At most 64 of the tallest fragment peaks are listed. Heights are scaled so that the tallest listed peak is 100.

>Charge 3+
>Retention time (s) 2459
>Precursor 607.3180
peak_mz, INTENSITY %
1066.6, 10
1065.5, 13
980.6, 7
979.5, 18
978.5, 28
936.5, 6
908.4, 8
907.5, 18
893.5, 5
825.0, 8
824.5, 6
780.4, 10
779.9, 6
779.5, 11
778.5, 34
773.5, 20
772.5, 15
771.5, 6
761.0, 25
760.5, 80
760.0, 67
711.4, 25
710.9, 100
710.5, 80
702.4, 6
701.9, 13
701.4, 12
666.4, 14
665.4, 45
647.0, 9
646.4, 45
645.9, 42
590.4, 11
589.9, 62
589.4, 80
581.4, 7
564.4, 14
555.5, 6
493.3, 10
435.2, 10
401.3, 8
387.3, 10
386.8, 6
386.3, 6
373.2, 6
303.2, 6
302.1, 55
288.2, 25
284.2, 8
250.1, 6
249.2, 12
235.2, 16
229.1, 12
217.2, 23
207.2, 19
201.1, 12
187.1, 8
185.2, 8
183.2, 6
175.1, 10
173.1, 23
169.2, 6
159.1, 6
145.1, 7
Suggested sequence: DGEVELPAVFSTPFRR [very likely]
PTMs: none; Theoretical neutral mass: 1818.9264 Da; Intensity explained: 33%; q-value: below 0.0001; Protein: Large ribosomal subunit protein uL4 (rpl4, A9A5J3); Taxon: Nitrosopumilus maritimus; Neutral mass: 1818.932 Da; Residues whose order the peaks leave open: D1-G2, P7-T12, P13-R15
Matched peaks: 175.1 y1 +R, 288.2 y4++ +PFR, 589.4 y10++, 645.9 y11++ +L, 710.5 y12++ +E, 760.0 y13++ +V, 824.5 y14++ +E, 173.1 b2 +DG, 302.1 b3 +E, 401.3 b4 +V, 893.5 y7-NH3, 701.4 y12-H2O++, 284.2 b3-H2O, 145.1 a2

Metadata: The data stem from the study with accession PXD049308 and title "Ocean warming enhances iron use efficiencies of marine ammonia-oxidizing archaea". Species of origin: Nitrosopumilus maritimus SCM1. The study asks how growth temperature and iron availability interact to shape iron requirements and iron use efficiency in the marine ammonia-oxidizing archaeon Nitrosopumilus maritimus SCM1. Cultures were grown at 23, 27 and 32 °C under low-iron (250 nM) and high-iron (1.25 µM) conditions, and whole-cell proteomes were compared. The sample: strain: SCM1; material: whole cells; medium: trace metal clean medium with 1 mM ammonia. Digestion was done with trypsin. Tandem mass spectra were obtained on Orbitrap Fusion. Fragments were measured at unit resolution, so match them within 0.5 m/z.